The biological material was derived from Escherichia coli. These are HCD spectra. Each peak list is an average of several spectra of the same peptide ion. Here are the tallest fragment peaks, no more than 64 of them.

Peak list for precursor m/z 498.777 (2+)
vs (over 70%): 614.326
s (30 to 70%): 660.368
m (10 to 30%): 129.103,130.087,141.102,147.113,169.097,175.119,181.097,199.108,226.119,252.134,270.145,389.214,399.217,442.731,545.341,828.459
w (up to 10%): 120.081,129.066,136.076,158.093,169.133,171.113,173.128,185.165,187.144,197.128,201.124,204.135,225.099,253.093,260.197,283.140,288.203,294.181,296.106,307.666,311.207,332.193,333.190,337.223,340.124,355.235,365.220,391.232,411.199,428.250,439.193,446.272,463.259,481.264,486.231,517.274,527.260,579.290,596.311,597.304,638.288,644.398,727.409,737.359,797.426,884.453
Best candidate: APTIPQGQGK
Certainty: 0.99
Modifications: none
Elemental formula: C43H73N13O14
Calculated monoisotopic mass: 995.5400 Da
Intensity explained: 58%
Order not shown by the fragments: none
Assignments:
147.113: y_1
204.135: y_2
332.193: y_3
389.214: y_4
517.274: y_5
614.326: y_6
307.666: y_6++
727.409: y_7
828.459: y_8
463.259: y_9++
169.097: b_2
270.145: b_3
129.103: y_1-H2O
130.087: y_1-NH3
597.304: y_6-NH3
252.134: b_3-H2O
365.220: b_4-H2O
141.102: a_2
171.113: int. PT-CO
181.097: int. PT-H2O
199.108: int. PT
226.119: int. PQ
283.140: int. PQG
411.199: int. PQGQ